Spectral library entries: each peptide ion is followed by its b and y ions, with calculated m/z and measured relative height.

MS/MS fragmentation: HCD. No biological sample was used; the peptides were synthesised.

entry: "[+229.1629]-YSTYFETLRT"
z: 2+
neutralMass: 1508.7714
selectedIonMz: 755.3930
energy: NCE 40
mz: [744.38, 581.31, 393.23, 891.45, 1020.49, 389.25, 490.30, 480.27, 1117.55, 276.17, 1121.54, 695.86, 929.47, 766.41, 1030.52, 1234.62, 619.34, 120.07, 465.24]
intensity: [1000, 620, 550, 480, 400, 380, 380, 340, 190, 160, 140, 100, 100, 80, 70, 60, 50, 30, 30]
annotation: ["b4", "b3", "b1", "b5", "b6", "y3", "y4", "b2", "y9", "y2", "b7", "b9++", "y7", "y6", "y8", "b8", "y5", "y1", "y7++"]

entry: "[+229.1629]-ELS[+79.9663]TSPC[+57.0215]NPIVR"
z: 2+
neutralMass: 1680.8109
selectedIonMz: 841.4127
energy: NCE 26
mz: [359.21, 175.12, 855.45, 472.30, 484.32, 1043.53, 942.48, 1198.50, 598.37, 827.37, 1507.71]
intensity: [1000, 690, 630, 410, 320, 290, 200, 120, 110, 100, 70]
annotation: ["b1", "y1", "y7", "b2", "y4", "y9", "y8", "b8", "y5", "b5", "b11"]

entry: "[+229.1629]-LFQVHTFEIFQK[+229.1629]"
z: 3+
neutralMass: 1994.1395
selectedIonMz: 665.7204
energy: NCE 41
mz: [618.38, 717.45, 651.40, 376.28, 504.33, 427.76, 490.32, 478.28, 343.25, 764.49, 616.34, 893.53, 1040.60, 854.51, 551.82, 1141.65]
intensity: [1000, 730, 430, 340, 290, 270, 270, 250, 160, 160, 130, 110, 80, 50, 40, 40]
annotation: ["b3", "b4", "y3", "y1", "y2", "b5++", "b2", "b6++", "b1", "y4", "b8++", "y5", "y6", "b5", "b7++", "y7"]

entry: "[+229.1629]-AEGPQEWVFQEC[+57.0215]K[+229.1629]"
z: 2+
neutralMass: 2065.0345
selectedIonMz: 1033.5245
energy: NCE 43
mz: [430.25, 301.21, 841.43, 487.27, 712.38, 376.28, 536.31, 1027.50, 665.35, 940.48, 584.32, 793.41, 1039.54, 1126.57]
intensity: [1000, 880, 680, 600, 470, 290, 280, 180, 150, 110, 90, 70, 50, 50]
annotation: ["b2", "b1", "b6", "b3", "b5", "y1", "y2", "b7", "y3", "y5", "b4", "y4", "y6", "b8"]

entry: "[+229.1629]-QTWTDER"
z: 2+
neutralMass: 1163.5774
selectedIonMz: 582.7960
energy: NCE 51
mz: [304.16, 175.12, 358.23, 459.28, 419.19, 645.36, 520.24, 861.43, 706.32]
intensity: [1000, 820, 380, 220, 30, 30, 20, 20, 10]
annotation: ["y2", "y1", "b1", "b2", "y3", "b3", "y4", "b5", "y5"]

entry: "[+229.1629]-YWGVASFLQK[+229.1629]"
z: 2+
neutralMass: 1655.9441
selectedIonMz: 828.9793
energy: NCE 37
mz: [393.23, 636.33, 376.28, 922.56, 735.40, 504.33, 806.44, 1078.65, 579.31, 851.52, 1264.73, 617.42, 893.47, 764.49, 1040.54, 1153.62, 1021.62, 1281.68]
intensity: [1000, 550, 540, 480, 470, 440, 410, 390, 360, 360, 350, 330, 330, 210, 190, 180, 110, 110]
annotation: ["b1", "b3", "y1", "y6", "b4", "y2", "b5", "y8", "b2", "y5", "y9", "y3", "b6", "y4", "b7", "b8", "y7", "b9"]

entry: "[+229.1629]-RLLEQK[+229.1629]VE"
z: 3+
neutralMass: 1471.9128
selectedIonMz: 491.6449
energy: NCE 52
mz: [193.64, 386.27, 741.48, 371.24, 869.54, 148.06, 435.27, 604.39, 499.36, 247.13, 612.44, 250.18, 732.45, 306.72]
intensity: [1000, 930, 580, 560, 520, 450, 200, 200, 180, 150, 150, 140, 110, 100]
annotation: ["b1++", "b1", "b4", "b4++", "b5", "y1", "b5++", "y3", "b2", "y2", "b3", "b2++", "y4", "b3++"]

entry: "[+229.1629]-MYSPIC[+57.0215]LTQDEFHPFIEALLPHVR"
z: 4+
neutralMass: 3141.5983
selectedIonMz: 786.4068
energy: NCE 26
mz: [508.30, 1025.03, 821.44, 1161.59, 611.31, 910.48, 974.51, 1081.57, 981.47, 774.73, 1205.08, 1261.62, 621.38, 1094.56, 254.65, 683.69, 852.96, 1291.75, 734.47, 646.38, 805.50, 934.55, 714.91, 721.38, 926.43, 1169.56, 175.12, 650.01, 788.44, 844.77, 1048.49, 1195.61, 311.20, 467.78, 524.27, 1047.63, 1105.04, 1318.16]
intensity: [1000, 943, 887, 490, 472, 472, 472, 472, 377, 226, 226, 226, 208, 189, 170, 170, 151, 151, 132, 94, 94, 94, 76, 76, 76, 76, 57, 57, 57, 57, 57, 57, 38, 38, 38, 38, 38, 38]
annotation: ["y4", "y17++", "b5", "y19++", "b3", "y15++", "y16++", "y18++", "b6", "y19+++", "b18++", "b19++", "y5", "b7", "y4++", "y17+++", "y14++", "y11", "y6", "y11++", "y7", "y8", "y12++", "y18+++", "b13++", "b17++", "y1", "y16+++", "y13++", "y21+++", "b15++", "b8", "y5++", "y8++", "b2", "y9", "b16++", "b20++"]

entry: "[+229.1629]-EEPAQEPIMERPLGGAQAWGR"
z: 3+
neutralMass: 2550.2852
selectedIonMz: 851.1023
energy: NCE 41
mz: [488.26, 359.21, 1012.53, 175.12, 819.93, 913.45, 656.35, 1032.53, 784.40, 802.40, 489.26, 585.31, 584.82, 232.14, 418.22, 915.48, 745.37, 1097.05, 1123.58, 617.32, 1032.03, 884.45, 688.35, 770.39, 932.48, 948.48, 1010.50, 1189.09, 714.86, 875.46, 968.00]
intensity: [1000, 670, 660, 450, 450, 450, 430, 380, 370, 250, 220, 200, 160, 120, 120, 100, 70, 70, 70, 60, 60, 50, 40, 40, 40, 40, 40, 40, 30, 30, 20]
annotation: ["b2", "b1", "y10", "y1", "y15++", "b6", "b4", "y19++", "b5", "y8", "y4", "b3", "y11++", "y2", "y3", "y9", "y7", "y20++", "b8", "y5", "b17++", "y16++", "y6", "b11++", "b15++", "y17++", "b7", "b20++", "y13++", "b13++", "b16++"]

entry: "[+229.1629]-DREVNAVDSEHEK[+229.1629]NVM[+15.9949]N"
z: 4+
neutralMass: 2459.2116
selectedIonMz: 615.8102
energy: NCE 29
mz: [564.80, 672.83, 656.68, 694.69, 727.71, 280.10, 494.58, 537.59, 558.79, 608.31, 666.82, 741.36]
intensity: [1000, 833, 667, 667, 667, 500, 500, 500, 167, 167, 167, 167]
annotation: ["b8++", "b10++", "b13+++", "b14+++", "b15+++", "y2", "b11+++", "b12+++", "y7++", "b9++", "y9++", "b11++"]

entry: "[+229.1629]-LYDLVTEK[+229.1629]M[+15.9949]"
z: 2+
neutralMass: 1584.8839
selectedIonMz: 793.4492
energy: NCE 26
mz: [621.34, 710.93, 965.55, 833.50, 343.25, 734.43, 1063.59, 1243.64, 753.40, 852.47, 1080.58, 506.32, 523.31, 652.35]
intensity: [1000, 633, 600, 400, 333, 233, 233, 233, 200, 200, 167, 133, 100, 100]
annotation: ["b3", "b8++", "y6", "b5", "b1", "b4", "b7", "y8", "y4", "y5", "y7", "b2", "y2", "y3"]

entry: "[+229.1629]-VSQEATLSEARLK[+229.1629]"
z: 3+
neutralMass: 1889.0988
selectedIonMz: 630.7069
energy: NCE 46
mz: [376.28, 673.37, 329.24, 489.36, 544.33, 358.75, 744.41, 416.27, 845.46, 701.38, 716.50, 932.57, 1146.70, 781.44, 609.37, 1217.74, 958.54, 1174.62, 1346.78]
intensity: [1000, 660, 600, 590, 470, 460, 350, 310, 220, 160, 110, 110, 90, 70, 60, 50, 40, 30, 30]
annotation: ["y1", "b4", "b1", "y2", "b3", "y4++", "b5", "b2", "b6", "b11++", "y4", "y6", "y8", "y12++", "y9++", "y9", "b7", "b9", "y10"]